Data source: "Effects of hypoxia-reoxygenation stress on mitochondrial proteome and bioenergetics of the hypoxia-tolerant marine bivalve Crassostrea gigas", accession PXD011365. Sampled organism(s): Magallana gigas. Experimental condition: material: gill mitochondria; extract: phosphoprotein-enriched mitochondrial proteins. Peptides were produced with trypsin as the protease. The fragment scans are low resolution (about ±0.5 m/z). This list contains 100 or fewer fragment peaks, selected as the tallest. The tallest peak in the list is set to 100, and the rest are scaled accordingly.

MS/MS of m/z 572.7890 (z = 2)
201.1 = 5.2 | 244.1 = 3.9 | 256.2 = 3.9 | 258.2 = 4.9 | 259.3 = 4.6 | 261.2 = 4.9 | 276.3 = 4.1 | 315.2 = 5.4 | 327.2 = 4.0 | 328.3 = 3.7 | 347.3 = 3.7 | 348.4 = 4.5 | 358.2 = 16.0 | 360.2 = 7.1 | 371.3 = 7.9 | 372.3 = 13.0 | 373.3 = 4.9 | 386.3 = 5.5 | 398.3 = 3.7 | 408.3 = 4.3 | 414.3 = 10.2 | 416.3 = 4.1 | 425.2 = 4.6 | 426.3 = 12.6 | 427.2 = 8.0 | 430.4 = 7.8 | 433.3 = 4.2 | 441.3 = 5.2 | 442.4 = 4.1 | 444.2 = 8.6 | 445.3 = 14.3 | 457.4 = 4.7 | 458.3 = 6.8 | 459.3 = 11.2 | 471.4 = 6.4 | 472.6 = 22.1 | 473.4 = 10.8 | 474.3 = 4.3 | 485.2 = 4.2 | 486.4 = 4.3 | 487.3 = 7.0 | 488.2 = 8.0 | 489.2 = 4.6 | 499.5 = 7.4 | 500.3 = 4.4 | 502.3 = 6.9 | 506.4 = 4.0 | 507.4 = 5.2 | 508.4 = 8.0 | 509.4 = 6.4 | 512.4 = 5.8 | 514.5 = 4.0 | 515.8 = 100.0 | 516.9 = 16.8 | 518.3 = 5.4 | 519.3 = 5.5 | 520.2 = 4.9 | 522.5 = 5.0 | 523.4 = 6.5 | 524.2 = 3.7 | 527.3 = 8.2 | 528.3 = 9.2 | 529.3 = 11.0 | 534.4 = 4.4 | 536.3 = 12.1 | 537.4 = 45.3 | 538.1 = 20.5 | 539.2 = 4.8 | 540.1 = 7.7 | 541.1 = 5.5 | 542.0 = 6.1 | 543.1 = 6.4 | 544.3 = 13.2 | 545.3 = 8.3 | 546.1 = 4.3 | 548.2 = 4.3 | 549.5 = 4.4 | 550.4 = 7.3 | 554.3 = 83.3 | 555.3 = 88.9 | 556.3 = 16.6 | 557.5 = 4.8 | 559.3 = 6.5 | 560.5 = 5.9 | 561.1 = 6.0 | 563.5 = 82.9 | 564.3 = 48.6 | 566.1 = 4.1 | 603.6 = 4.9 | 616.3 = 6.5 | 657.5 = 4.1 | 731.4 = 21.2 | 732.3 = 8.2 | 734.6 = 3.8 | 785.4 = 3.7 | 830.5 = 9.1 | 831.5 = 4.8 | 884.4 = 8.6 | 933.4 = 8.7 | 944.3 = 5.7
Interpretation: SLNVDQQGQR
Posterior probability: 0.99
Modifications: none
Elemental formula: C45H77N17O18
Calculated monoisotopic mass: 1143.5632 Da
Precursor mass error: +0.2 ppm
Share of listed intensity explained: 17%
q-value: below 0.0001
Neutral mass: 1143.563 Da
Assigned peaks: 201.1 (b2), 315.2 (b3), 360.2 (y3), 386.3 (a4), 414.3 (b4), 488.2 (y4), 529.3 (b5), 563.5 (p-18^2), 616.3 (y5), 657.5 (b6), 731.4 (y6), 732.3 (y6+i), 785.4 (b7), 830.5 (y7), 831.5 (y7+i)